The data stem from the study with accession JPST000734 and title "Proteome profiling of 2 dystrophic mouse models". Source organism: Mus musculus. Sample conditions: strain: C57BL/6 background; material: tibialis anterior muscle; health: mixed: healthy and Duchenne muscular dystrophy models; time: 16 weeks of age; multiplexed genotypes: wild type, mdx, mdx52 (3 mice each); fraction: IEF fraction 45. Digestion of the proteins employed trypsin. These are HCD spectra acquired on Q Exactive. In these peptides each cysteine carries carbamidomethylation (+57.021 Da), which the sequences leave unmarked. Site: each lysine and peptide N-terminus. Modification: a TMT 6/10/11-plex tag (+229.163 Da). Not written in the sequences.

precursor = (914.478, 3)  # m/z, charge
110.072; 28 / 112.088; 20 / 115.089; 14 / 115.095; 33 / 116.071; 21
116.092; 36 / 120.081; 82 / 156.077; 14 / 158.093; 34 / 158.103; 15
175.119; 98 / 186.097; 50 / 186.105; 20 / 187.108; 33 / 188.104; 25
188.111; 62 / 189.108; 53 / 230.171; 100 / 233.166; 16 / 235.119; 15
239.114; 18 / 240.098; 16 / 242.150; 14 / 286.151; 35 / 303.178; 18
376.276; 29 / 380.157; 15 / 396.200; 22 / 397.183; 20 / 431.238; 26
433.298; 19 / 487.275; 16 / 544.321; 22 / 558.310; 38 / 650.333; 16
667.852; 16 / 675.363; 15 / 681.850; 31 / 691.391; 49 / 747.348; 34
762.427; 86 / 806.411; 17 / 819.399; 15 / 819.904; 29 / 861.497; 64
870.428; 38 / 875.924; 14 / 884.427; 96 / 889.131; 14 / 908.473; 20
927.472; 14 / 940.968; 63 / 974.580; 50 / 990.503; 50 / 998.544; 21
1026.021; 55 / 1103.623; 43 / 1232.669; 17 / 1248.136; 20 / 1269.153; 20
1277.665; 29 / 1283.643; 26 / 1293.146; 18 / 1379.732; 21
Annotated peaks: 175.119 y1, 303.178 y2, 431.238 y3, 544.321 y4, 691.391 y5, 762.427 y6, 861.497 y7, 974.580 y8, 1103.623 y9, 1232.669 y10, 1379.732 y11, 747.348 b4, 681.850 b7²⁺, 819.904 b9²⁺, 884.427 b10²⁺, 940.968 b11²⁺, 990.503 b12²⁺, 1026.021 b13²⁺, 158.093 y1-NH3, 286.151 y2-NH3, 875.924 b10-NH3²⁺, 908.473 prec-H2O³⁺, 242.150 IQ internal, 112.088 imm. R-NH3, 120.081 imm. F, 230.171 intact tag
Call: SEWDEKEFEELVAFIQQR [moderate, 75%]
Observed mass: 2740.412 Da